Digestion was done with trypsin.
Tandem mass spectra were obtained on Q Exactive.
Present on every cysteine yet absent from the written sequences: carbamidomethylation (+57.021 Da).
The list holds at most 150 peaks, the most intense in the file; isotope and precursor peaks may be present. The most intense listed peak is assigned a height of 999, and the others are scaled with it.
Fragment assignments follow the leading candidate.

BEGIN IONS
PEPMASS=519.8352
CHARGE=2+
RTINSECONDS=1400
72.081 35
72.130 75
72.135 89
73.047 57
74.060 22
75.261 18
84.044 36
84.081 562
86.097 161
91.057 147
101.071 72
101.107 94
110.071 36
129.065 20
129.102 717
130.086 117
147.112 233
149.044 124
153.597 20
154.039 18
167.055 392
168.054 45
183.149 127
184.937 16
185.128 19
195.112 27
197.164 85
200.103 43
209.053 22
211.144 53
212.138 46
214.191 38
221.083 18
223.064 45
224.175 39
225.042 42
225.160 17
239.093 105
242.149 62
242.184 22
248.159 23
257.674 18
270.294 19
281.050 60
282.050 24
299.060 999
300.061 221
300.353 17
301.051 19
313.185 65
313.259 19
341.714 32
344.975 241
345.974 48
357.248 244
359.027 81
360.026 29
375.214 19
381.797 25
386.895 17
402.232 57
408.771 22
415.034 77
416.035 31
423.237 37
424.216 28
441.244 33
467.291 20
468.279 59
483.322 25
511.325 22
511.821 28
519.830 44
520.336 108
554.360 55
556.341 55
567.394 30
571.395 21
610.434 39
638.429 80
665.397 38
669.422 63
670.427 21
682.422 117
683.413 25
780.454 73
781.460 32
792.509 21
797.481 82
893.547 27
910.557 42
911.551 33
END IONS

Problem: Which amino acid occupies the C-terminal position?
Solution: K (lysine).

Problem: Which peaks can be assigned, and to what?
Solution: 147.112 = y1 +K; 357.248 = y3 +PI; 556.341 = y5 +AQ; 669.422 = y6 +L; 797.481 = y7 +Q; 910.557 = y8 +I; 242.184 = b2 +KI; 483.322 = b4 +QL; 554.360 = b5 +A; 682.422 = b6 +Q; 341.714 = b6^2; 129.102 = y1-H2O; 130.086 = y1-NH3; 467.291 = y4-H2O; 468.279 = y4-NH3; 780.454 = y7-NH3; 893.547 = y8-NH3; 224.175 = b2-H2O; 225.160 = b2-NH3; 665.397 = b6-NH3; 101.107 = a1; 214.191 = a2; 511.325 = parent-NH3^2; 519.830 = parent^2; 313.185 = internal QLA; 441.244 = internal QLAQ; 84.044 = Q-NH3 immonium; 84.081 = K-NH3 immonium; 86.097 = L/I immonium; 101.071 = Q immonium; 670.427 = y6 isotope; 781.460 = y7-NH3 isotope

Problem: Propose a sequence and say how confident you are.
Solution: KIQLAQPIK (confidence 99%)

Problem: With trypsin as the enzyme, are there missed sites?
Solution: Cleavage was missed after K1, for a total of 1.

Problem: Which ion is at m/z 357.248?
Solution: The signal at m/z 357.248 corresponds to y3, namely the last 3 residues (PIK), charge 1+.

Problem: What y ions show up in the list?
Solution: y1, y3, y5, y6, y7 and y8.